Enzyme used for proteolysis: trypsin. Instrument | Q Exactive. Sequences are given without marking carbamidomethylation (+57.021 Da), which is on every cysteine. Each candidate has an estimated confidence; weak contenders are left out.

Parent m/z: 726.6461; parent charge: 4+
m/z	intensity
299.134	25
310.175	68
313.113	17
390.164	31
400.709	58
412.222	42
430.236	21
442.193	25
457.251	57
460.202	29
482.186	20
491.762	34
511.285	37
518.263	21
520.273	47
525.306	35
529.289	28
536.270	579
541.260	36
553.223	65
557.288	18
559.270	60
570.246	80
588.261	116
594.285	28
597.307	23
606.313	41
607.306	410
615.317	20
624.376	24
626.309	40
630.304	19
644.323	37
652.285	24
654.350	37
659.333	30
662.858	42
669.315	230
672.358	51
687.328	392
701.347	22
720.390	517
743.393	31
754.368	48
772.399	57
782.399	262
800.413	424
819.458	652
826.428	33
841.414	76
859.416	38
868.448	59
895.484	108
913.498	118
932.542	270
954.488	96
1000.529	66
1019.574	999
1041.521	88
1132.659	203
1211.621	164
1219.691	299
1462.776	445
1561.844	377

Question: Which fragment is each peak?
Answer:
310.18 → y2
390.16 → internal-PEY
518.26 → y4-H2O
536.27 → y4
570.25 → b6-H2O
588.26 → b6
607.31 → y5
659.33 → a7
669.32 → b7-H2O
687.33 → b7
720.39 → y6
782.40 → b8-H2O
800.41 → b8
819.46 → y7
895.48 → b9-H2O
913.50 → b9
932.54 → y8
1000.53 → b10
1019.57 → y9
1132.66 → y10
1211.62 → b13-H2O
1219.69 → y11
1462.78 → y13
1561.84 → y14

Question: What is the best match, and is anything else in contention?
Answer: QSAETAVLLSGATIVDQSISIVLAPEYK
Certainty: 99%